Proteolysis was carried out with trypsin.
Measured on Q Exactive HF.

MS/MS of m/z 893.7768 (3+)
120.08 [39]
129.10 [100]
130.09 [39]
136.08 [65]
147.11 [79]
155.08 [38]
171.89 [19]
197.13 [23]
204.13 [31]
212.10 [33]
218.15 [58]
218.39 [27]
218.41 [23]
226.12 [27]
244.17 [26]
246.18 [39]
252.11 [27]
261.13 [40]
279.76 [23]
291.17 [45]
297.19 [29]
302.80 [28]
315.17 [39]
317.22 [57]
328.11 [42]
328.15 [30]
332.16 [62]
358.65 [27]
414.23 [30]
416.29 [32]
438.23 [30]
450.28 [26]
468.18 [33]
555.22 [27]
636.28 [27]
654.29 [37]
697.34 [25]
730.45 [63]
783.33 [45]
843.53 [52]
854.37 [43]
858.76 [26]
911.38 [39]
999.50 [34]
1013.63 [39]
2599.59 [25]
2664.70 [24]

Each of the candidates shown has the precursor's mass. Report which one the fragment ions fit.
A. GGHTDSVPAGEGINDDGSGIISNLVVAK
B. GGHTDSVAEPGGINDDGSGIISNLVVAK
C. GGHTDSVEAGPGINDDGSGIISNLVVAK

C = GGHTDSVEAGPGINDDGSGIISNLVVAK.

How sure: near certain, 99%
Ion assignments: 129.10 = y1-H2O, 130.09 = y1-NH3, 147.11 = y1, 212.10 = int. GPG, 218.15 = y2, 226.12 = int. AGP, 252.11 = b3, 315.17 = int. ISN, 317.22 = y3, 416.29 = y4, 468.18 = b5, 555.22 = b6, 636.28 = b7-H2O, 654.29 = b7, 730.45 = y7, 783.33 = b8, 843.53 = y8, 854.37 = b9, 911.38 = b10, 1013.63 = y10